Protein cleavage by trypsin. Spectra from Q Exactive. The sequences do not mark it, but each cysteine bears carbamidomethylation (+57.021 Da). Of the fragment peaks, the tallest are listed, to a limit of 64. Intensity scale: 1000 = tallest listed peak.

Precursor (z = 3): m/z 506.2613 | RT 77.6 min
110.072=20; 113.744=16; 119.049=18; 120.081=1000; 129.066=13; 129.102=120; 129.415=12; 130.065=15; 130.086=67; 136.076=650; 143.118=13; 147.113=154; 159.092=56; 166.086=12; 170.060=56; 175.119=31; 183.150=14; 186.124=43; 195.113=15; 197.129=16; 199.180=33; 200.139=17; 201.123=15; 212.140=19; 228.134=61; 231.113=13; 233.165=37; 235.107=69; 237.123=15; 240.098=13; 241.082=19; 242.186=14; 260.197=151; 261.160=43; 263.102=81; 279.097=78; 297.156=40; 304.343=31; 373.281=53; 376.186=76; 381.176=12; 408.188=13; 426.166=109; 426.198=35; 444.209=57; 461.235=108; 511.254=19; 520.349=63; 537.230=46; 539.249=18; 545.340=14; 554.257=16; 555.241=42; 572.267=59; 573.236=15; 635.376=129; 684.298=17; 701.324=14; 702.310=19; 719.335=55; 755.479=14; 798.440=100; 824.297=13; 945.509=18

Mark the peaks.
- y1, 147.113
- y2, 260.197
- y3, 373.281
- y4, 520.349
- y5, 635.376
- y6, 798.440
- y7, 945.509
- b2, 186.124
- b4, 444.209
- b5, 572.267
- b6, 719.335
- y1-H2O, 129.102
- y1-NH3, 130.086
- y2-H2O, 242.186
- b3-H2O, 297.156
- b4-H2O, 426.198
- b5-H2O, 554.257
- b5-NH3, 555.241
- b6-H2O, 701.324
- b6-NH3, 702.310
- internal FI-CO, 233.165
- internal DF-CO, 235.107
- internal FI, 261.160
- internal DF, 263.102
- internal YD, 279.097
- internal DFI, 376.186
- internal FYD, 426.166
- internal YDFI, 539.249
- internal FYDF, 573.236
- imm F, 120.081
- imm Y, 136.076

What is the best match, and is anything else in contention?
KGEEQFYDFIIK
Probability correct: 99%

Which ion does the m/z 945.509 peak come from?
m/z 945.509, ion y7, the last 7 residues (FYDFIIK), charge 1+.

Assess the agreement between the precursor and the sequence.
The expected m/z is 506.2609, making the error +0.7 ppm.

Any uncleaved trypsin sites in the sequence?
1 altogether: after K1.

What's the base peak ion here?
The signal at m/z 120.081 is annotated imm F: the immonium ion of phenylalanine.